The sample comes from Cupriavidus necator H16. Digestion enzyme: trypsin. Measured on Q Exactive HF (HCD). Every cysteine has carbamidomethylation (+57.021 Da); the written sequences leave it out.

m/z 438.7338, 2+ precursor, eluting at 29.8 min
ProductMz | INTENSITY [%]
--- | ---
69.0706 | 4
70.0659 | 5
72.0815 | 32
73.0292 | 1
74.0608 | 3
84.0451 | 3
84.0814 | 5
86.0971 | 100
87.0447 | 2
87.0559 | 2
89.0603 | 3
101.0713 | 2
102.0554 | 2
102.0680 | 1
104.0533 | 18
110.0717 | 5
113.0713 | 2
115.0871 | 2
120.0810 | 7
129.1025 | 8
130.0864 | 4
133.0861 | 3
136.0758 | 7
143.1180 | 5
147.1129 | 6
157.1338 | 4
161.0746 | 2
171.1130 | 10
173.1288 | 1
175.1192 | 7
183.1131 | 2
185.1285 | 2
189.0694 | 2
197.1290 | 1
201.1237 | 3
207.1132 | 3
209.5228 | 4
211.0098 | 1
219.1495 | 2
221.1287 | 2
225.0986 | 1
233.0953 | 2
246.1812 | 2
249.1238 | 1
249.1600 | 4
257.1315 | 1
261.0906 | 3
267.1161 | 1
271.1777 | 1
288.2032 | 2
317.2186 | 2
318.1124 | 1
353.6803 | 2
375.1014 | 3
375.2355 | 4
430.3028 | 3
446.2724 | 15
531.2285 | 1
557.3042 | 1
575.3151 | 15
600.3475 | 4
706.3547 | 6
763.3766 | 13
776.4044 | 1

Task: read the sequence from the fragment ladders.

The precursor has m/z 438.7338 and charge 2+, which gives a neutral mass of 875.453 Da.

y ions: C-terminus first, starting mass water plus a proton (19.018):
y1 175.1192: +156.1014 = R
y2 288.2032: +113.0840 = L/I
y3 375.2355: +87.0323 = S
y4 446.2724: +71.0369 = A
y5 575.3151: +129.0427 = E
y6 706.3547: +131.0396 = M
y7 763.3766: +57.0219 = G
Subtracting the last y ion from MH+: 113.08 = L/I

The matched sequence, IGMEASLR, has a theoretical mass of 875.453 Da. The masses do not tell L from I, so that choice is not read from the ladders.

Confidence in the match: 99%
Labelled peaks:
175.1192,y1
288.2032,y2
375.2355,y3
446.2724,y4
575.3151,y5
706.3547,y6
353.6803,y6(2+)
763.3766,y7
171.1130,b2
271.1777,y2-17
557.3042,y5-18
143.1180,a2
161.0746,internal GM-28
173.1288,internal SL-28
183.1131,internal SL-18
189.0694,internal GM
201.1237,internal SL
233.0953,internal ME-28
261.0906,internal ME
318.1124,internal GME
84.0451,imm(E-18)
86.0971,imm(L/I)
102.0554,imm(E)
104.0533,imm(M)